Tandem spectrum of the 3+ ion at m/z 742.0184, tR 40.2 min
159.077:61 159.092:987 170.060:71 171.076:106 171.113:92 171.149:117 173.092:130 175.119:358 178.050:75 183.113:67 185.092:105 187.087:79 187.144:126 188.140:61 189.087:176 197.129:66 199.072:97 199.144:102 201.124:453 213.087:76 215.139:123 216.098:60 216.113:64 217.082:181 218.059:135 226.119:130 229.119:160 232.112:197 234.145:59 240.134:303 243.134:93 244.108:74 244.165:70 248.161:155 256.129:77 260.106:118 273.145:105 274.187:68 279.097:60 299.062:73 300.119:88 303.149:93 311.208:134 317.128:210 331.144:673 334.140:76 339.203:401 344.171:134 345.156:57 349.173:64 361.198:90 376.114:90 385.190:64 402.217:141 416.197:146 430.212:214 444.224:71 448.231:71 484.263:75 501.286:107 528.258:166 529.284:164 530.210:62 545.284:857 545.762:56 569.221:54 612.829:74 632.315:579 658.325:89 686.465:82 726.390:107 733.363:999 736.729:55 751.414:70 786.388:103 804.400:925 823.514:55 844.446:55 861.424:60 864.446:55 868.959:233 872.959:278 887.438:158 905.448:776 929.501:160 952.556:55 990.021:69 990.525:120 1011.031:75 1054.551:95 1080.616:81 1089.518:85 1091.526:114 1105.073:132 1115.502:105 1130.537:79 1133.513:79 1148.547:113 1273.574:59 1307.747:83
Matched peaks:
175.119	y1 +R
361.198	y2 +W
448.231	y3 +S
545.284	y4 +P
273.145	y4^2
632.315	y5 +S
733.363	y6 +T
804.400	y7 +A
905.448	y8 +T
1091.526	y9 +W
1148.547	y10 +G
171.113	b2 +LG
331.144	b3 +C[Carbamidomethyl]
430.212	b4 +V
529.284	b5 +V
658.325	b6 +E
1133.513	b11
344.171	y2-17
528.258	y4-17
786.388	y7-18
887.438	y8-18
444.224	y8-18^2
1130.537	y10-18
1115.502	b11-18
303.149	a3
402.217	a4
501.286	a5
159.077	int TG
171.076	int TS-18
171.149	int VV-28
173.092	int TA
185.092	int SP
189.087	int TS
199.072	int TD-18
199.144	int VV
201.124	int VE-28
216.113	int GW-28
217.082	int TD
218.059	int GC[Carbamidomethyl]
229.119	int VE
232.112	int C[Carbamidomethyl]V-28
244.108	int GW
260.106	int C[Carbamidomethyl]V
317.128	int GC[Carbamidomethyl]V
345.156	int TGW
416.197	int GC[Carbamidomethyl]VV
159.092	W immonium
Top hit: LGC[Carbamidomethyl]VVETTDTGWTATSPSWR (confidence 99%)
Molecular formula: C96H146N26O33S
Error: +3.0 ppm
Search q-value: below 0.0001
Protein: Phenylalanine--tRNA ligase beta subunit (pheT, B6EN07)
Protein positions: 433-452
Protein's organism: Aliivibrio salmonicida
Precursor neutral mass: 2223.033 Da

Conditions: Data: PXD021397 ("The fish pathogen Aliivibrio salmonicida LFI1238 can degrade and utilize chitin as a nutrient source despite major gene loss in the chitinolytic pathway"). Sample organism: Aliivibrio salmonicida LFI1238. Experimental condition: strain: LFI1238; medium: minimal medium with 1% beta-chitin as sole carbon source; time: mid-exponential phase. Proteolytic enzyme: trypsin. How were the spectra acquired? On Q Exactive, using HCD.